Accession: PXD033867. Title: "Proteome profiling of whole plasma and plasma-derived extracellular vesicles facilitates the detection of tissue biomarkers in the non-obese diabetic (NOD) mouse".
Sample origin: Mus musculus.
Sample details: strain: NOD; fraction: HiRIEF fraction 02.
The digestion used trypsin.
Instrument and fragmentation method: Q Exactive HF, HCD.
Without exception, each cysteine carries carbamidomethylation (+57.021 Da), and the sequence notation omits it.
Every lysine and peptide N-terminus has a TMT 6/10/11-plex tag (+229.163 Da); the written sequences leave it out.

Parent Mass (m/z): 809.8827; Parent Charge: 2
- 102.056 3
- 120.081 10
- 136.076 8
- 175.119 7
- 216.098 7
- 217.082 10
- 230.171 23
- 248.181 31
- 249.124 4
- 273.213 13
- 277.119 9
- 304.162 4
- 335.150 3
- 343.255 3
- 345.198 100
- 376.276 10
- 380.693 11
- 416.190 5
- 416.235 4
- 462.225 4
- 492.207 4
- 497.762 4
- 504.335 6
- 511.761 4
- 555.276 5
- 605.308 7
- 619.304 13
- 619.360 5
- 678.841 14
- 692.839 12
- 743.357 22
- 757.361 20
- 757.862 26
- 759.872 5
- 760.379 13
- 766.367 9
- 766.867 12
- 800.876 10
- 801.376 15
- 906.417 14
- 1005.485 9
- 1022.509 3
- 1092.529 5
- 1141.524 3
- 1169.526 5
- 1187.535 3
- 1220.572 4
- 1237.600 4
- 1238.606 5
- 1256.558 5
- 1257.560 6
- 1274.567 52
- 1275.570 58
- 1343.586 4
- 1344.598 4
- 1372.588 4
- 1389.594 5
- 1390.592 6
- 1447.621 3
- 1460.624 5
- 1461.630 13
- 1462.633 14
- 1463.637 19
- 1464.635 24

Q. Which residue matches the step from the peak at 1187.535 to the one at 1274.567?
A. The gap equals 87.032 and corresponds to serine (S), which has a residue mass of 87.032.

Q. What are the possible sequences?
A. DSGRDYVSQFES, 99%

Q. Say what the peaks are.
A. Imm-E 102.056 | Imm-F 120.081 | Imm-Y 136.076 | internal SQ 216.098 | y2-H2O 217.082 | intact tag 230.171 | internal FE-CO 249.124 | internal FE 277.119 | b1 345.198 | internal SGRD 416.190 | b6++ 462.225 | y4-H2O 492.207 | b7++ 511.761 | b8++ 555.276 | b9++ 619.304 | b10++ 692.839 | b5-NH3 743.357 | b11++ 757.361 | b11++ M+1 757.862 | b5 760.379 | p-H2O++ 800.876 | p-NH3++ 801.376 | b6-NH3 906.417 | b7-NH3 1005.485 | b7 1022.509 | y10-H2O 1169.526 | y10 1187.535 | b9-NH3 1220.572 | b9 1237.600 | b9 M+1 1238.606 | y11-H2O 1256.558 | y11-H2O M+1 1257.560 | y11 1274.567 | y11 M+1 1275.570